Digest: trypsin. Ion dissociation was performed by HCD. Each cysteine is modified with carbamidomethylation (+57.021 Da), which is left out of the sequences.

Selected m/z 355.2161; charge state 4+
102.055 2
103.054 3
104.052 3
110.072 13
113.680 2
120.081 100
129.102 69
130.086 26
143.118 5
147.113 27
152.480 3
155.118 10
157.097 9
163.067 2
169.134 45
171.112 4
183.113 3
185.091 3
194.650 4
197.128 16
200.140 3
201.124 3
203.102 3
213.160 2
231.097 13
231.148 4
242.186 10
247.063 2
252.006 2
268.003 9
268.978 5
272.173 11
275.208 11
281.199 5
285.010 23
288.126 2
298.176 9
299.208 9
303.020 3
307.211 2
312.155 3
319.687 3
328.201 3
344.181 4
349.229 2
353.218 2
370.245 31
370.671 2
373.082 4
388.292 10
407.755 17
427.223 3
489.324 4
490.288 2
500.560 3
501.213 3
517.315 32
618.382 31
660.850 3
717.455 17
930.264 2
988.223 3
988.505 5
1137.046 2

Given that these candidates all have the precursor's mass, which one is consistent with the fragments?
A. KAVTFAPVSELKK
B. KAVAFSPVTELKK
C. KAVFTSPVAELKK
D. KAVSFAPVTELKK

Answer: B

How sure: 99%
Labelled peaks:
120.081: immonium F
129.102: y1-18
169.134: int. PV-28
517.315: b5
370.245: b4
618.382: y5
147.113: y1
130.086: y1-17
717.455: y6
407.755: y7^2
197.128: int. PV
231.097: int. TE
272.173: y7^3
275.208: y2
388.292: y3
242.186: int. LK
157.097: int. SP-28
299.208: b3
298.176: int. PVT
143.118: int. AV-28
281.199: b3-18
344.181: int. TEL
171.112: int. AV
194.650: y3^2
200.140: b2
183.113: b2-17
203.102: int. TE-28
201.124: int. VT
185.091: int. SP
102.055: immonium E
353.218: b4-17